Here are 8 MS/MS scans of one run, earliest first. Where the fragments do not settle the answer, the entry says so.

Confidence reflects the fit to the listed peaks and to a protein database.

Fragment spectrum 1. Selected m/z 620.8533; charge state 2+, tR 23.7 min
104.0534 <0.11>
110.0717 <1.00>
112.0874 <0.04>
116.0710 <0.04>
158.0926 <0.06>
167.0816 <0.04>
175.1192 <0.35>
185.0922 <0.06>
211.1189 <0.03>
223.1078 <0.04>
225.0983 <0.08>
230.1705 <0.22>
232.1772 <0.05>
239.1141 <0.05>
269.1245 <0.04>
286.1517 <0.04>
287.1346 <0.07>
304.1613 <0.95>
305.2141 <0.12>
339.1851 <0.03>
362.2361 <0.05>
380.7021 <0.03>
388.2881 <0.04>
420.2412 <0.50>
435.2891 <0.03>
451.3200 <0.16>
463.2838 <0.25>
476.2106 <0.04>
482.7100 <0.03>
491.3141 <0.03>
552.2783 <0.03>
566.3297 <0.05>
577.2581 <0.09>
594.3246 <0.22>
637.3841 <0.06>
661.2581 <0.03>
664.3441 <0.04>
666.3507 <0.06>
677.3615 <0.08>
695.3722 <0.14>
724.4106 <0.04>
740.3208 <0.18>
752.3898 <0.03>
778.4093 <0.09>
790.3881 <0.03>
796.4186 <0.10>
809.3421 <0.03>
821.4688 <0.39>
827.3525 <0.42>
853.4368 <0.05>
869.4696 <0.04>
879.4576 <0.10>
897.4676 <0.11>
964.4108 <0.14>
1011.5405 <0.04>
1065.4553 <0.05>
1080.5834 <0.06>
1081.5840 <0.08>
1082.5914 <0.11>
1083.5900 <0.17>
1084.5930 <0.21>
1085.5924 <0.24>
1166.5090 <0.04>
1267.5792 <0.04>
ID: no peptide assigned
Observed mass: 1239.692 Da

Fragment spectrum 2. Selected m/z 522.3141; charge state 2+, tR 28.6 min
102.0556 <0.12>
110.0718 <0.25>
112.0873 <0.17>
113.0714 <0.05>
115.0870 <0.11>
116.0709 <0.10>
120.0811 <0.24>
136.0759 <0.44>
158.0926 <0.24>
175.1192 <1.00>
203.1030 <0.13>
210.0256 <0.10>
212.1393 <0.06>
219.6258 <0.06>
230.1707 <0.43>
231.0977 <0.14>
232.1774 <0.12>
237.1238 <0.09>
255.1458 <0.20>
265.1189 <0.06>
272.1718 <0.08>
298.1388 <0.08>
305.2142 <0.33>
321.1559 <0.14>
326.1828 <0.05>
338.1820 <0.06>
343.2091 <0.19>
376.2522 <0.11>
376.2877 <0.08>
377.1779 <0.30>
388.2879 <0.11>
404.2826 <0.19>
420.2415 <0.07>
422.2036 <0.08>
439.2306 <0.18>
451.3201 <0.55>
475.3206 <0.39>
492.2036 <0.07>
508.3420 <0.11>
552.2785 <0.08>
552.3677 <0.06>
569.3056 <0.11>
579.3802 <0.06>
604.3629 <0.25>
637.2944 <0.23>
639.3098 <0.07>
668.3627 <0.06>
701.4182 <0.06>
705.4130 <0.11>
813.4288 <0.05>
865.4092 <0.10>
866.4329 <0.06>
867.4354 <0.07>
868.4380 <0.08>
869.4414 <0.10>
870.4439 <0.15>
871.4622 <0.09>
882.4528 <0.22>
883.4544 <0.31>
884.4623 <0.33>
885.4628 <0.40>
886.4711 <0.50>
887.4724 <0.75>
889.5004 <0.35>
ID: (tmtpro)-AVPEAPR
P(correct): 80%
Not ruled out: none close
Observed mass: 1042.614 Da
Fragment ions: 175.1192 [y1]; 475.3206 [b2]; 305.2142 [cleaved tag]; 158.0926 [y1-17]; 255.1458 [y2-17]; 343.2091 [y3]; 112.0873 [immonium R-17]; 102.0556 [immonium E]; 376.2522 [b1]; 569.3056 [y5]; 552.2785 [y5-17]; 298.1388 [PEA internal]; 272.1718 [y2]; 701.4182 [b4]; 326.1828 [y3-17]

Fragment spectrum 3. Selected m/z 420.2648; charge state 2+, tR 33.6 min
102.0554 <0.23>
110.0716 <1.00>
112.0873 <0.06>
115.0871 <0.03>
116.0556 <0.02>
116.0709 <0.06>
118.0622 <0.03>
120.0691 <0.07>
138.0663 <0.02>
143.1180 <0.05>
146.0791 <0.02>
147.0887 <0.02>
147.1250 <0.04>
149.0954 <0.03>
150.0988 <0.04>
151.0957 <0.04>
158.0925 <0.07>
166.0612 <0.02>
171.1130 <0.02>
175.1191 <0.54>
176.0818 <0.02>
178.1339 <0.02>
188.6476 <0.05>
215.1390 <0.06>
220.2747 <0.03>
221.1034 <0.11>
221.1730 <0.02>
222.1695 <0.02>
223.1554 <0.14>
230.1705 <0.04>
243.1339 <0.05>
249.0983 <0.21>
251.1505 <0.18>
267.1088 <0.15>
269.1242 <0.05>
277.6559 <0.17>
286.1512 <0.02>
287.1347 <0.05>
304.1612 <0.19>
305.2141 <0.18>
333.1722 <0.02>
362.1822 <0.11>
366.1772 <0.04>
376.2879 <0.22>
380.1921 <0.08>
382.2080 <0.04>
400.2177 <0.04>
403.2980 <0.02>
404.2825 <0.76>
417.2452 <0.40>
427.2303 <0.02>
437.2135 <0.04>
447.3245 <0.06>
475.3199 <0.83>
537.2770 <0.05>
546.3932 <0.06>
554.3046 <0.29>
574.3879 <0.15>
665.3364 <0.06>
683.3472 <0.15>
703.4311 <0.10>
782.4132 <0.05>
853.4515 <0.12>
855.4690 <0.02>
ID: not identified
Observed mass: 838.515 Da

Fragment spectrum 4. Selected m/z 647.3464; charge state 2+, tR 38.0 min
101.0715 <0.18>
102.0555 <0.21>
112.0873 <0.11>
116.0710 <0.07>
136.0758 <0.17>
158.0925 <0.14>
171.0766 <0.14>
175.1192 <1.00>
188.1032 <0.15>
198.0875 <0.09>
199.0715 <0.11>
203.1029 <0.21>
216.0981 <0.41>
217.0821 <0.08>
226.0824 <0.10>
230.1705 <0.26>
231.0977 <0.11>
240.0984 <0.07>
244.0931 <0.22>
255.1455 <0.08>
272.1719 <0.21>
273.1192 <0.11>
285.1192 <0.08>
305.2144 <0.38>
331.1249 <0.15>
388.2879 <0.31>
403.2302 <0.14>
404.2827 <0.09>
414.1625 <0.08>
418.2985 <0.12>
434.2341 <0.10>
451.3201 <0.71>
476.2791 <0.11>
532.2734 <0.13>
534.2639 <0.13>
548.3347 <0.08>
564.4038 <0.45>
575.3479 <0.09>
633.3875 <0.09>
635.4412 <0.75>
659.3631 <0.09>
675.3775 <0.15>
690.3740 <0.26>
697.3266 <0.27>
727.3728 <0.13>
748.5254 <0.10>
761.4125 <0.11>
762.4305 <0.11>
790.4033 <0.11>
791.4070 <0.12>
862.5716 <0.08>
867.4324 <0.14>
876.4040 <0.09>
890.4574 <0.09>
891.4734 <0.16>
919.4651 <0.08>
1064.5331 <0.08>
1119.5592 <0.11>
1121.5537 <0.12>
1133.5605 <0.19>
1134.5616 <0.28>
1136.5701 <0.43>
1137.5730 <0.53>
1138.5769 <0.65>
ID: (tmtpro)-LSQEEIDR
P(correct): 55%
Not ruled out: none close
Observed mass: 1292.678 Da
Fragment ions: 175.1192 [y1]; 305.2144 [cleaved tag]; 102.0555 [immonium E]; 101.0715 [immonium Q]; 891.4734 [b5]; 158.0925 [y1-17]; 403.2302 [y3]; 532.2734 [y4]; 418.2985 [b1]; 762.4305 [b4]; 273.1192 [y2-17]; 112.0873 [immonium R-17]; 876.4040 [y7]; 633.3875 [b3]
Likely co-fragmented peptide: (tmtpro)-NGVDAENAGIYGSQSR (3+), giving 476.2791 [b2]; 534.2639 [y5]; 575.3479 [b3]; 690.3740 [b4]; 697.3266 [y6]; 761.4125 [b5]; 867.4324 [y8]; 890.4574 [b6]

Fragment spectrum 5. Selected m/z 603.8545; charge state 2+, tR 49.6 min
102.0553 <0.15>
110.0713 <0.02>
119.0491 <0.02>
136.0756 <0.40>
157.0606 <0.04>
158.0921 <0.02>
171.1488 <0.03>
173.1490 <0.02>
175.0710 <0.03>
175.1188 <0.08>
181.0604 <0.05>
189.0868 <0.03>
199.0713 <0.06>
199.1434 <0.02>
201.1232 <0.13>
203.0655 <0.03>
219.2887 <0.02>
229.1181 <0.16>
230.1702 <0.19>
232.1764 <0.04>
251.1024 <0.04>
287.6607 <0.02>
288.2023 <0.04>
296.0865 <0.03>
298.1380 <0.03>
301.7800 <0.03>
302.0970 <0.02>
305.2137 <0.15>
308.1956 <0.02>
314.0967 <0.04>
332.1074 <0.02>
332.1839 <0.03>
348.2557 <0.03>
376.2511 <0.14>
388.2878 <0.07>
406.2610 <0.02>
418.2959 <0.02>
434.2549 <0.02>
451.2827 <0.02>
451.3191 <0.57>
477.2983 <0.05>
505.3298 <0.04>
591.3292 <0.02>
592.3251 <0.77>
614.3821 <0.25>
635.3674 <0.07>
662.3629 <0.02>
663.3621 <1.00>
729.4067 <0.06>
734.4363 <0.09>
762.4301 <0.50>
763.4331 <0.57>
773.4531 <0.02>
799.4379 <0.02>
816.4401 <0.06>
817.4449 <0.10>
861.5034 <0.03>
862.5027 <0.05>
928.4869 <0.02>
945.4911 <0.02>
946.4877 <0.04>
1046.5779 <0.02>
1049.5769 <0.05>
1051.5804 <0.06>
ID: none found
Observed mass: 1205.694 Da

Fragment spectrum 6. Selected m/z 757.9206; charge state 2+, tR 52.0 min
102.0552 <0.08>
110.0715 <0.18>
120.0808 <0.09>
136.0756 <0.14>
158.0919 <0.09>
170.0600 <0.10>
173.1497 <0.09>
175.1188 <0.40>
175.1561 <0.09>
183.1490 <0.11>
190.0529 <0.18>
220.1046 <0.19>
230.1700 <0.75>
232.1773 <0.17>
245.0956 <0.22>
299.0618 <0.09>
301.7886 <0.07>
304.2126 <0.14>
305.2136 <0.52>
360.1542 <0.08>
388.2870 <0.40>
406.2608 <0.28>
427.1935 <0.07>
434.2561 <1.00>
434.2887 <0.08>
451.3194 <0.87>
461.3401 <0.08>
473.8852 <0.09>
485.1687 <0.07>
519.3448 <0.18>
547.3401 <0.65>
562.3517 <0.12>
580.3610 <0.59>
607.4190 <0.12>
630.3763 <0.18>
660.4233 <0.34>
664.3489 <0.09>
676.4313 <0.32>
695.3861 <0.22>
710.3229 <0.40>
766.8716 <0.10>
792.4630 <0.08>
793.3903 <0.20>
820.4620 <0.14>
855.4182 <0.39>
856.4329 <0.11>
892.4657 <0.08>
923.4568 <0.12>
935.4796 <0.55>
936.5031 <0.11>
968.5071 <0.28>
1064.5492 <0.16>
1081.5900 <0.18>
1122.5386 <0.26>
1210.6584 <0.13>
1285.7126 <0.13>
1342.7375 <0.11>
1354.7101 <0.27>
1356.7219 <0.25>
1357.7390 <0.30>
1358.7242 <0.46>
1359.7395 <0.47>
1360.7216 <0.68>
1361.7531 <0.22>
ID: (tmtpro)-EILC(cam)DEK(tmtpro)
P(correct): 95%
Not ruled out: none close
Chemical formula: C53[13C]14H113N11[15N]4O21S
Calculated monoisotopic mass: 1513.8307 Da
Share of listed intensity explained: 42%
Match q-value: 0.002
Observed mass: 1513.827 Da
Residues whose order the peaks leave open: none
Fragment ions: 434.2561 [b1]; 451.3194 [y1]; 547.3401 [b2]; 580.3610 [y2]; 935.4796 [b5]; 305.2136 [cleaved tag]; 855.4182 [y4]; 660.4233 [b3]; 406.2608 [a1]; 968.5071 [y5]; 695.3861 [y3]; 519.3448 [a2]; 1081.5900 [y6]; 820.4620 [b4]; 562.3517 [y2-18]; 434.2887 [y1-17]; 102.0552 [immonium E]; 792.4630 [a4]

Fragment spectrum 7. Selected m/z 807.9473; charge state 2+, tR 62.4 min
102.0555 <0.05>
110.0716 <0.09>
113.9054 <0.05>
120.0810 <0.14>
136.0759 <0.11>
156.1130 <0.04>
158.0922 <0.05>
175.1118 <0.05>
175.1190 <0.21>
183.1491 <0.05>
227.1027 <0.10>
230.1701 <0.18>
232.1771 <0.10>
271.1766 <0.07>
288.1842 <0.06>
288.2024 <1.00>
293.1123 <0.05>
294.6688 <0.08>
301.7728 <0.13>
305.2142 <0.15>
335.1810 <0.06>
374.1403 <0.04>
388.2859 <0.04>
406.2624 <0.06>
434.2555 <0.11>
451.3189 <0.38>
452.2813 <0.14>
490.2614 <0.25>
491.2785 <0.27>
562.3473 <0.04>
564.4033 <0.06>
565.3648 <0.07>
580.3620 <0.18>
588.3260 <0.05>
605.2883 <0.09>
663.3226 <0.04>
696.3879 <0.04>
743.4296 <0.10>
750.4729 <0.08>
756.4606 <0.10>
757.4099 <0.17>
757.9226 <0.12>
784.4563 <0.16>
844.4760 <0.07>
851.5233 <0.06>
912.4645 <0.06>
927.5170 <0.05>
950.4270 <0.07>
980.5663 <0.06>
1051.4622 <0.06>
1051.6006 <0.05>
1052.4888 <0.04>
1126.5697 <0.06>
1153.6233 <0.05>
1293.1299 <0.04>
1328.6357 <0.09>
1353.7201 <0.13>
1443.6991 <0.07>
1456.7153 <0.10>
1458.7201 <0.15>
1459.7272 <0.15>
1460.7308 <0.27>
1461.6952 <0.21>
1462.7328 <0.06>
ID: not identified
Observed mass: 1613.880 Da

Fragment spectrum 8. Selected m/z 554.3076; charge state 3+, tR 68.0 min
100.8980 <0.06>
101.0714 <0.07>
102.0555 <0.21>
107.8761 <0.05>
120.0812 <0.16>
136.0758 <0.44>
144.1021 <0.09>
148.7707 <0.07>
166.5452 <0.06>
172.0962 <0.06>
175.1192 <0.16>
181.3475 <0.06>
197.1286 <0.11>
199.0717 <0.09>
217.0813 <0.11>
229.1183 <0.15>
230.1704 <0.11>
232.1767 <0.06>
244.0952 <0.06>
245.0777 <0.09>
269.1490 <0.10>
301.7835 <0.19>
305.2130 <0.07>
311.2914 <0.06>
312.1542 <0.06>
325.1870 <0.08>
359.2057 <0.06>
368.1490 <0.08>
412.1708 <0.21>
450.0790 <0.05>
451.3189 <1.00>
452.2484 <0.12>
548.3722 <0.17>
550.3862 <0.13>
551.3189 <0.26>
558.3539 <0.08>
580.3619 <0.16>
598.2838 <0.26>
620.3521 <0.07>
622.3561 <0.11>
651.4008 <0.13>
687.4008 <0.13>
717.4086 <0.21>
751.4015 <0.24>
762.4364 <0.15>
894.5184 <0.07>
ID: unidentified
Observed mass: 1659.901 Da

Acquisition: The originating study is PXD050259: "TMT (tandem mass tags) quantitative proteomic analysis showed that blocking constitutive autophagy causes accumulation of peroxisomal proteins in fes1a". Organism of origin: Arabidopsis thaliana. Conditions of this sample: material: seedlings; medium: MS solid medium. The digesting enzyme was trypsin. Which instrument and fragmentation? Q Exactive HF and HCD.